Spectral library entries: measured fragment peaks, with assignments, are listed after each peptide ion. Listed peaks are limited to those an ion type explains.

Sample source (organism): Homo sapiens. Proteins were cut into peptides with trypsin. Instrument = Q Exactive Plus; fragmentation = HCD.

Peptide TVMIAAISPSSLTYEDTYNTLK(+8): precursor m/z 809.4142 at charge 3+
[173.129] 92 <a2> | [185.093] 15 <SP internal> | [185.128] 11 <IA internal> | [187.144] 20 <LT-CO internal> | [197.129] 8 <LT-H2O internal> | [201.124] 100 <b2> | [215.140] 10 <LT internal> | [217.137] 25 <MI-CO internal> |
[237.125] 26 <TY-CO internal> | [245.132] 17 <MI internal> | [254.113] 14 <SPS-H2O internal> | [254.148] 9 <AIS-H2O internal> | [256.165] 12 <IAA internal> | [265.118] 15 <TY internal> | [268.211] 10 <y2> | [272.123] 12 <SPS internal> |
[272.159] 8 <AIS internal> | [316.168] 11 <MIA internal> | [332.164] 51 <b3> | [343.199] 13 <AAIS internal> | [369.259] 12 <y3> | [387.207] 12 <MIAA internal> | [445.251] 14 <b4> | [483.303] 13 <y4> |
[486.259] 8 <PSSLT internal> | [516.283] 11 <b5> | [569.317] 21 <b6-H2O> | [587.323] 22 <b6> | [646.363] 12 <y5> | [682.392] 8 <b7-H2O> | [700.404] 11 <b7> | [747.414] 23 <y6> |
[787.433] 10 <b8> | [820.397] 12 <y14++> | [862.452] 45 <y7> | [991.486] 47 <y8> | [1154.546] 49 <y9> | [1255.592] 48 <y10> | [1368.696] 10 <y11> | [1542.762] 9 <y13> |
[1639.778] 11 <y14>
ID confidence: 0.99

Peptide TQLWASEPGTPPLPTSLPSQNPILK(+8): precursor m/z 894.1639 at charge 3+
[195.114] 6 <PP internal> | [199.108] 11 <TP internal> | [211.144] 8 <PL internal> | [230.114] 47 <b2> | [238.121] 8 <PGT-H2O internal> | [256.130] 8 <PGT internal> | [268.130] 18 <PTS-H2O internal> | [268.211] 10 <y2> |
[286.141] 13 <PTS internal> | [300.172] 7 <LW internal> | [308.197] 28 <PPL internal> | [343.198] 28 <b3> | [399.222] 7 <LPTS internal> | [427.195] 10 <PSQN internal> | [452.771] 16 <y8++> | [478.350] 20 <y4> |
[506.297] 6 <PPLPT internal> | [529.283] 10 <b4> | [563.323] 15 <PGTPPL internal> | [592.389] 6 <y5> | [600.314] 16 <b5> | [637.335] 6 <PSQNPI internal> | [651.880] 7 <y12++> | [798.381] 17 <b7-H2O> |
[805.476] 69 <y15++> | [807.473] 6 <y7> | [816.396] 19 <b7> | [904.536] 100 <y8> | [1017.628] 8 <y9> | [1053.505] 12 <b10-H2O> | [1071.516] 17 <b10> | [1104.644] 12 <y10> |
[1205.699] 5 <y11> | [1302.755] 40 <y12> | [1378.692] 6 <b13> | [1512.891] 6 <y14> | [1513.895] 7 <y14 M+1> | [1609.941] 5 <y15> | [1610.943] 7 <y15 M+1>
ID confidence: 0.90

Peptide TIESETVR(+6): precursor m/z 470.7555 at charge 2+
[102.055] 3 <immonium E> | [173.129] 12 <TV-CO internal> | [181.139] 6 <y1> | [187.144] 100 <a2> | [201.124] 3 <TV internal> | [203.102] 1 <ET-CO internal> | [215.139] 15 <b2> | [231.097] 2 <ET internal> |
[243.135] 1 <IE internal> | [263.180] 1 <y2-NH3> | [280.211] 1 <y2> | [364.230] 2 <y3-NH3> | [381.255] 6 <y3> | [510.297] 2 <y4> | [579.323] 1 <y5-H2O> | [597.330] 24 <y5> |
[708.364] 13 <y6-H2O> | [709.348] 1 <y6-NH3> | [726.373] 83 <y6> | [839.456] 3 <y7>
ID confidence: 0.99

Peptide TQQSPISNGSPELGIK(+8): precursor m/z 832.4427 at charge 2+
[155.127] 9 <y1> | [183.149] 17 <PI-CO internal> | [188.103] 6 <QS-CO internal> | [198.087] 10 <QS-H2O internal> | [201.123] 5 <IS internal> | [202.119] 6 <a2> | [211.143] 5 <PI internal> | [212.103] 7 <b2-H2O> |
[216.098] 25 <QS internal> | [230.114] 76 <b2> | [325.231] 10 <y3> | [356.159] 7 <NGSP internal> | [358.170] 20 <b3> | [427.192] 10 <b4-H2O> | [428.179] 6 <b4-NH3> | [438.314] 10 <y4> |
[445.205] 19 <b4> | [610.344] 17 <y12++> | [664.412] 37 <y6> | [708.881] 10 <y14-H2O++> | [751.448] 7 <y7> | [808.465] 23 <y8> | [922.509] 18 <y9> | [1009.541] 48 <y10> |
[1122.622] 9 <y11> | [1201.675] 7 <y12-H2O> | [1202.646] 7 <y12-NH3> | [1219.679] 100 <y12> | [1306.711] 42 <y13> | [1416.750] 6 <y14-H2O> | [1417.751] 14 <y14-NH3> | [1434.777] 15 <y14>
ID confidence: 0.99